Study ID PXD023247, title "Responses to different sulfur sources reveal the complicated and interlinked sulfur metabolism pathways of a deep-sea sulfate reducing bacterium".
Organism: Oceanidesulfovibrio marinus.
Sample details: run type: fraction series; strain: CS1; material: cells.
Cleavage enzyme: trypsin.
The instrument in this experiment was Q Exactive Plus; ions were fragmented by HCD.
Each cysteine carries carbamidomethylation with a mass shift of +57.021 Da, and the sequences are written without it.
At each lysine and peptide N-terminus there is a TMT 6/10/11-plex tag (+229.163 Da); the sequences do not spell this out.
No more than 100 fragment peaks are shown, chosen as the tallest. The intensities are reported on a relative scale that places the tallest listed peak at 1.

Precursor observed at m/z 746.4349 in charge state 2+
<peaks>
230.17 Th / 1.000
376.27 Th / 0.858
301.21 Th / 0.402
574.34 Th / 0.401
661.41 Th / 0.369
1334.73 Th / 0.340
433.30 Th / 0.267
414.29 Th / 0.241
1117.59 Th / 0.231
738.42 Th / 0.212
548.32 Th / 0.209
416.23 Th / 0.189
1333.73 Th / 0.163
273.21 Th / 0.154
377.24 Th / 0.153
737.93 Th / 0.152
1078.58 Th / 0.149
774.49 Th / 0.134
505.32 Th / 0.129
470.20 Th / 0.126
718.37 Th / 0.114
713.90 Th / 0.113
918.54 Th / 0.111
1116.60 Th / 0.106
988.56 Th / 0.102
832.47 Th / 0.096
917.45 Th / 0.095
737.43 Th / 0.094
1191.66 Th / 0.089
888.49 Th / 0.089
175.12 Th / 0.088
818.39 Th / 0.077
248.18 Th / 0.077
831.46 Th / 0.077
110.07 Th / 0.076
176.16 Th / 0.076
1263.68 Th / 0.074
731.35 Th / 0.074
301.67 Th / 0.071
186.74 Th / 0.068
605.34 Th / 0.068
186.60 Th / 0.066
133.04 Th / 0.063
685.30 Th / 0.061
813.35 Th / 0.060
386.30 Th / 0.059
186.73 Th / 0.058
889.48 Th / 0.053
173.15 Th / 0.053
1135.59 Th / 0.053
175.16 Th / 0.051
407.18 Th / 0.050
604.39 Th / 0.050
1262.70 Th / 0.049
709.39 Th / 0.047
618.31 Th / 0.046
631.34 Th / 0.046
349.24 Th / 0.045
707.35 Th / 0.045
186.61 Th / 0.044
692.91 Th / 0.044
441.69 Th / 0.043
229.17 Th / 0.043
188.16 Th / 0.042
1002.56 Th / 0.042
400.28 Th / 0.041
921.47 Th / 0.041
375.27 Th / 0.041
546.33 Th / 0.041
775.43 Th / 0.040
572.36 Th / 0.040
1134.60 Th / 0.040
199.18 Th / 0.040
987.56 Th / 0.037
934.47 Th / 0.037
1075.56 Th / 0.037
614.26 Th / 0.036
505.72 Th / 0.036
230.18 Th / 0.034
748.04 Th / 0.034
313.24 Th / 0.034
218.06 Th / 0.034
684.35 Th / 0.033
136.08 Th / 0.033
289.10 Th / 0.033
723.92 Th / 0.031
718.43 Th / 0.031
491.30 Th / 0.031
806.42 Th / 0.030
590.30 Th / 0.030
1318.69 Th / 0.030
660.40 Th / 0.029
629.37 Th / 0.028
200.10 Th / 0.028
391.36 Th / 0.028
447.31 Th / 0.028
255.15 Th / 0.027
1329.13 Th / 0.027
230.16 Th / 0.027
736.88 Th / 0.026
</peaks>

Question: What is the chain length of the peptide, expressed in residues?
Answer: 10 amino acid residues.

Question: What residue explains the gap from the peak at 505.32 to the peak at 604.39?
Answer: For a gap of 99.07, the match is valine (V), with residue mass 99.07.

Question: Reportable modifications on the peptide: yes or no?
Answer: The answer is no.

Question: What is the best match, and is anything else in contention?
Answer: ALCGSLGVEK, probability 0.99

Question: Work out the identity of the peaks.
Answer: 133.04 [Imm-C(cam)], 230.17 [tag ion], 273.21 [a1], 301.21 [b1], 376.27 [y1], 386.30 [a2], 414.29 [b2], 505.32 [y2], 546.33 [a3], 604.39 [y3], 631.34 [b4], 661.41 [y4], 718.37 [b5], 737.43 [precursor-H2O 2+], 737.93 [precursor-NH3 2+], 774.49 [y5], 831.46 [b6], 888.49 [b7], 918.54 [y7], 987.56 [b8], 1078.58 [y8], 1116.60 [b9], 1191.66 [y9]

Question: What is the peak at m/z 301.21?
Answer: The peak at m/z 301.21 is assigned to b1, which represents the first residue (A), charge 1+.